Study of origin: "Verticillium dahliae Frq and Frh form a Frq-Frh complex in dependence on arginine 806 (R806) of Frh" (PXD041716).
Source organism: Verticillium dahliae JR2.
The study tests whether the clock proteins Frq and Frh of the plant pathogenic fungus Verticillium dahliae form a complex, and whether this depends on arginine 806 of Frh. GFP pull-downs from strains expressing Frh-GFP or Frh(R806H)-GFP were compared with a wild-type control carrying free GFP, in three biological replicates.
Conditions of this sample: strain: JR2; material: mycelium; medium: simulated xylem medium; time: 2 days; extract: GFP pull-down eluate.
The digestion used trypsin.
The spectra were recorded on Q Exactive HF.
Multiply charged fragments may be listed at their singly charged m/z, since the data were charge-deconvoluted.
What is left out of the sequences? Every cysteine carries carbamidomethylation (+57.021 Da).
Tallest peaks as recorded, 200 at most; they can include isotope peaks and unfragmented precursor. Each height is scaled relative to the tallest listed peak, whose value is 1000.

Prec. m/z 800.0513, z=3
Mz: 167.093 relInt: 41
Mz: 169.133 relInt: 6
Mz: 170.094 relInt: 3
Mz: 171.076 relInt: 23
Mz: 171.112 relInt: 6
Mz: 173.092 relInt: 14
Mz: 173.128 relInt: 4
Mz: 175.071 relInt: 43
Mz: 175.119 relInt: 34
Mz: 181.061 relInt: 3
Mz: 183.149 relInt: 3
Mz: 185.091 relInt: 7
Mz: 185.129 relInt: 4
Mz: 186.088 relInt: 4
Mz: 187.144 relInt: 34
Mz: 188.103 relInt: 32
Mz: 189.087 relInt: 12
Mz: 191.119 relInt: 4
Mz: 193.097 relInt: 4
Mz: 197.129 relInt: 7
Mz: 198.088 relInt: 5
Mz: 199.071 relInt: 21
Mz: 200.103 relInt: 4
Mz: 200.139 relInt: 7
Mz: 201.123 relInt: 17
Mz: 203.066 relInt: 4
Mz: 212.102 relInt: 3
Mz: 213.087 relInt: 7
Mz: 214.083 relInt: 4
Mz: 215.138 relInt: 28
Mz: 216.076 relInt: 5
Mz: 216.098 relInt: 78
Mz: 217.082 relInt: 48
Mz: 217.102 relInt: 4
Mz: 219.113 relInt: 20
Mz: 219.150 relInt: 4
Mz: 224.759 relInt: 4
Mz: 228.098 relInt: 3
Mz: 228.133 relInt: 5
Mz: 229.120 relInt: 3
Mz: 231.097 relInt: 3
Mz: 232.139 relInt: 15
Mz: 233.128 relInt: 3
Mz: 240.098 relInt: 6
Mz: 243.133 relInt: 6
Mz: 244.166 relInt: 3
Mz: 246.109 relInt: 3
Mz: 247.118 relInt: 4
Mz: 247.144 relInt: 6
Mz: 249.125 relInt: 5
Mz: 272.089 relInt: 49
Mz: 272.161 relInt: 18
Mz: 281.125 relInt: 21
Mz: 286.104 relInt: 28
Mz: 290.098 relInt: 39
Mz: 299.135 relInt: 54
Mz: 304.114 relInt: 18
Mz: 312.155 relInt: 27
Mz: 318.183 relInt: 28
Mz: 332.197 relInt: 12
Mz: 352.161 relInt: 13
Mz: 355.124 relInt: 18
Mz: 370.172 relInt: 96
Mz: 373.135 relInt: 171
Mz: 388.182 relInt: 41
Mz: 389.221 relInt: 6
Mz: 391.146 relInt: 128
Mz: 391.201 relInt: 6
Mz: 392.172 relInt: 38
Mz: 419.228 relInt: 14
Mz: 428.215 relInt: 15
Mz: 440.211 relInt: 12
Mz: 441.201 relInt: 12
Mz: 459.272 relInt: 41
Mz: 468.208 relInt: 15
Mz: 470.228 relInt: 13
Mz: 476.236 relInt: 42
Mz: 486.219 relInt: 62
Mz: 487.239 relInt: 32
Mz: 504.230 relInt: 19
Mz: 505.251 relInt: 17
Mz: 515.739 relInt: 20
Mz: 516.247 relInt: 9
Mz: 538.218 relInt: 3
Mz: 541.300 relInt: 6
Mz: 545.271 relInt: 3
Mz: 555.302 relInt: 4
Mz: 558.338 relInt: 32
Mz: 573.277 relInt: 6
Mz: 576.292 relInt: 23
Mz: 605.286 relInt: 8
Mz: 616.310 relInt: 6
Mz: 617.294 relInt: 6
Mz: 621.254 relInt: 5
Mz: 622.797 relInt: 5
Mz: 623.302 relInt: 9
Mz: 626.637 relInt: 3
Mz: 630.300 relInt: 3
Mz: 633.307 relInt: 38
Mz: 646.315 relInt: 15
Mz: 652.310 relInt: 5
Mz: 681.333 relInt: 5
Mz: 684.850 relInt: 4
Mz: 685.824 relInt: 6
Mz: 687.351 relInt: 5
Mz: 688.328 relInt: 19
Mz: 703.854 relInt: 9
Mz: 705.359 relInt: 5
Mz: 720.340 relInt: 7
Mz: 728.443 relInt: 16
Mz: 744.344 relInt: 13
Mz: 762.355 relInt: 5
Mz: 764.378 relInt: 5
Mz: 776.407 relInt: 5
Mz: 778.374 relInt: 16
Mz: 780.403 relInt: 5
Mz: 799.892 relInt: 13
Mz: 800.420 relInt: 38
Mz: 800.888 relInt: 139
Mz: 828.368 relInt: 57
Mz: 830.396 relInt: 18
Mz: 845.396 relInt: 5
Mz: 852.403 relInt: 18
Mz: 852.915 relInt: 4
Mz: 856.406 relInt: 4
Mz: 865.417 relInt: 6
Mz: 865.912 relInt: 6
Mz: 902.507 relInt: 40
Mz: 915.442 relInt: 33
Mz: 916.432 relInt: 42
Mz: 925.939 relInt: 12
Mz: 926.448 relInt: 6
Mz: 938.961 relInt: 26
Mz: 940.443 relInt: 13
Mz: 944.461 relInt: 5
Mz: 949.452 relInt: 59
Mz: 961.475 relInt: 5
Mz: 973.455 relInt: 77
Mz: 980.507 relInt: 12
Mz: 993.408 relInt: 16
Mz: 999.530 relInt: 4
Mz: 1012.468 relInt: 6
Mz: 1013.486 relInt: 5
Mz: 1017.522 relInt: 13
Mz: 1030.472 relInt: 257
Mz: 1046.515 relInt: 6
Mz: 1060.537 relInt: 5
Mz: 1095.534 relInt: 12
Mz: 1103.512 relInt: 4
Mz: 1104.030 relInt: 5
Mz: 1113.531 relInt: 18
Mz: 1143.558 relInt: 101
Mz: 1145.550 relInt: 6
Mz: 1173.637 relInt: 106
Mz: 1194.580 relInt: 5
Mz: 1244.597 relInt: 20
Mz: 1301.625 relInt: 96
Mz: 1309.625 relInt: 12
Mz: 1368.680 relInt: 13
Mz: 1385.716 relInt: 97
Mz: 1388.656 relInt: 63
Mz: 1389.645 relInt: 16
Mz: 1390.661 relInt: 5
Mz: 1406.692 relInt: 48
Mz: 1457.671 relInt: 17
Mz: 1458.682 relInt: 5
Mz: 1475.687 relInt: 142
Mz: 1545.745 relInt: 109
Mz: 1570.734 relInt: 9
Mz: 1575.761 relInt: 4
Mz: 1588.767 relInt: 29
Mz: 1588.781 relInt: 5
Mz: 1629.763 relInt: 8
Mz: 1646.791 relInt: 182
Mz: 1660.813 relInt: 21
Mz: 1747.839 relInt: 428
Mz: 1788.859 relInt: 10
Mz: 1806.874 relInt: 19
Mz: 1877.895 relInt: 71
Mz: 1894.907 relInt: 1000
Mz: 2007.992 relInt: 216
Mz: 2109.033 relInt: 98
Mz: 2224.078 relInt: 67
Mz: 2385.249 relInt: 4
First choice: SSDTIFTTCPDRDSSGIVGINR
Confidence in the match: very strong
Could also be: none
Elemental formula: C98H160N30O38S
Theoretical neutral mass: 2397.1231 Da
Precursor error: +3.8 ppm
Bonds covered: 14 of 21
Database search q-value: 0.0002
Protein: Clathrin heavy chain (BJF96_g10103, A0A2J8E1J3)
Neutral mass: 2397.132 Da
Peptide ends: one end was not made by the enzyme
Stretches of unproven order: P10-D11, R12-D13, G16-I17, G19-N21
Matched peaks: 171.112 = int. GI | 175.071 = b2 | 175.119 = y1 | 185.091 = int. PD-CO | 187.144 = int. TI-CO | 189.087 = int. DT-CO | 197.129 = int. TI-H2O | 199.071 = int. DT-H2O | 200.139 = int. IN-CO | 203.066 = int. SD | 213.087 = int. PD | 215.138 = int. TI | 217.082 = int. DT | 228.133 = int. IN | 249.125 = int. FT | 272.089 = b3-H2O | 286.104 = int. SDT-H2O | 290.098 = b3 | 304.114 = int. SDT | 373.135 = b4-H2O | 391.146 = b4 | 459.272 = y4 | 476.236 = a5 | 486.219 = b5-H2O | 504.230 = b5 | 558.338 = y5 | 684.850 = y13-NH3^2+ | 728.443 = y7 | 764.378 = y14-H2O^2+ | 865.417 = y16-H2O^2+ | 865.912 = y16-H2O^2+ iso1 | 902.507 = y9 | 938.961 = y17-H2O^2+ | 999.530 = y10-H2O | 1046.515 = y19-NH3^2+ | 1103.512 = b21-H2O^2+ | 1104.030 = y20-NH3^2+ | 1173.637 = y11 | 1368.680 = y13-NH3 | 1385.716 = y13 | 1545.745 = y14 | 1629.763 = y15-NH3 | 1646.791 = y15 | 1747.839 = y16 | 1877.895 = y17-NH3 | 1894.907 = y17 | 2007.992 = y18 | 2109.033 = y19 | 2224.078 = y20